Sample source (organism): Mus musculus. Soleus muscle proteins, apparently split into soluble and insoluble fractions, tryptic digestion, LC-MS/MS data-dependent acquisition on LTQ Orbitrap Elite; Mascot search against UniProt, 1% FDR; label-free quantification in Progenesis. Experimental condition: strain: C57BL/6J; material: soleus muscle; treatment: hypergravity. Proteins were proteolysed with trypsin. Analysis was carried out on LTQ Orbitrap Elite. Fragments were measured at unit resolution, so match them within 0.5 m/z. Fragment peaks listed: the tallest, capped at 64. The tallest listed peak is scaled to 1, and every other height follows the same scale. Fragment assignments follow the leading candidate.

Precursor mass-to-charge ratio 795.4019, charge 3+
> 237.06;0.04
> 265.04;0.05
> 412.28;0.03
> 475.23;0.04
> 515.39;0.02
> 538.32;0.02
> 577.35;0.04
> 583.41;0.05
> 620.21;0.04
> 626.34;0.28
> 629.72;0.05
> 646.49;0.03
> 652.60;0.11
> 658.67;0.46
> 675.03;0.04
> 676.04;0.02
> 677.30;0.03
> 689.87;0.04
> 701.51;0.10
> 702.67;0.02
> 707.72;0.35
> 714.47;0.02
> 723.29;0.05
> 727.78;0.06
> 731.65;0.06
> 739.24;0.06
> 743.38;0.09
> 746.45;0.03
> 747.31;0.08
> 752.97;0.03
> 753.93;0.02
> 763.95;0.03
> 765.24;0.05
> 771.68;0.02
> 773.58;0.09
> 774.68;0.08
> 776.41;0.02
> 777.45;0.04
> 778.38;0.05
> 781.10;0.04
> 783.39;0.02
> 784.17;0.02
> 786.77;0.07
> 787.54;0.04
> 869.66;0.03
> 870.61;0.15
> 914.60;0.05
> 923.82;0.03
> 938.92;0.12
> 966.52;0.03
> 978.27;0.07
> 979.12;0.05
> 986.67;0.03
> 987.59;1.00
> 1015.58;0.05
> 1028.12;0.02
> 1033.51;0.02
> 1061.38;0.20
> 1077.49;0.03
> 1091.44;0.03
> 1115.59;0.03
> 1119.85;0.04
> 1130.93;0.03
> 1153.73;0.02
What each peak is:
  583.41 y5
  1153.73 y11
  577.35 y11^2
  938.92 y17^2
  626.34 y17^3
  658.67 y18^3
  707.72 y19^3
  265.04 b2
  412.28 b3
  652.60 y18-H2O^3
  701.51 y19-H2O^3
  237.06 a2
Putative peptide: TYFPHFDVSHGSAQVKGH(+57.02)GKK (15%) or TYFPHFDVSHGSAQVKGHGK(+57.02)K (15%)
The peaks do not settle the modification site.